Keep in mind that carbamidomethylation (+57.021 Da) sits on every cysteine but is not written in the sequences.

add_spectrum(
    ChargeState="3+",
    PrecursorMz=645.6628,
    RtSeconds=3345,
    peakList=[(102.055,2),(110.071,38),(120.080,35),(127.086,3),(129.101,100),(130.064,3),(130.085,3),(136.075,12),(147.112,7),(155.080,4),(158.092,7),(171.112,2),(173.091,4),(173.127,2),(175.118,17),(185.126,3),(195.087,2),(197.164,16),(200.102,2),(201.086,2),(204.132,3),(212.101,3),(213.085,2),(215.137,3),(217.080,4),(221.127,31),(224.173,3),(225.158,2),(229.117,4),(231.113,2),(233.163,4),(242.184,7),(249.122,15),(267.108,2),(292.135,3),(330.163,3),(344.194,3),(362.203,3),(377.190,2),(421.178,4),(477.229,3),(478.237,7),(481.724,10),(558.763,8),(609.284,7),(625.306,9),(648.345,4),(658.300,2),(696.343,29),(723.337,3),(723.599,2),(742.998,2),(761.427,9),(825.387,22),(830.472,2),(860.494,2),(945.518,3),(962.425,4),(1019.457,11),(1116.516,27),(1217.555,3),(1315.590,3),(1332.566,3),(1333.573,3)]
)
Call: KITFIDTPGHEAFTAMR (0.99)
Mods: none | Molecular formula: C87H135N23O25S | Precursor mass error: -2.8 ppm | Intensity explained: 65% | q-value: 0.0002 | From protein: Translation initiation factor IF-2 (infB, Q8CJQ8) | Protein positions: 580-596 | Species: Streptomyces coelicolor | Observed mass: 1933.967 Da | Order taken from the database: K1-I2, T3-F4, A15-M16
Annotated peaks:
mz,ion
175.12,y1
377.19,y3
478.24,y4
625.31,y5
696.34,y6
825.39,y7
962.43,y8
481.72,y8 2+
1019.46,y9
1116.52,y10
558.76,y10 2+
1217.56,y11
609.28,y11 2+
1332.57,y12
723.34,y13 2+
242.18,b2
158.09,y1-NH3
231.11,y4-NH3 2+
224.17,b2-H2O
225.16,b2-NH3
127.09,internal PG-CO
155.08,internal PG
173.09,internal TA
195.09,internal GH
201.09,internal EA
215.14,internal IT
217.08,internal DT
221.13,internal TF-CO
229.12,internal ID
249.12,internal TF
267.11,internal HE
292.14,internal PGH
330.16,internal IDT
344.19,internal ITF-H2O
362.20,internal ITF
421.18,internal PGHE
477.23,internal TFID
102.06,imm(E)
110.07,imm(H)
120.08,imm(F)
1333.57,y12 13C

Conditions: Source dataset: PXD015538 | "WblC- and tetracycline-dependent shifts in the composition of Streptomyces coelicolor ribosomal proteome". The sample analysed here came from Streptomyces coelicolor A3(2). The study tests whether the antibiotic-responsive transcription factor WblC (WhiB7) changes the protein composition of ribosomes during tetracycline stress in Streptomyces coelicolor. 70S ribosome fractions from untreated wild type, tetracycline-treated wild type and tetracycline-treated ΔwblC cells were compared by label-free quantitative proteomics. Conditions of this sample: strain: A3(2); material: 70S ribosome fraction; genotype: wild type; treatment: untreated. The protease here was trypsin. Instrument used: Q Exactive. Fragmentation used: HCD.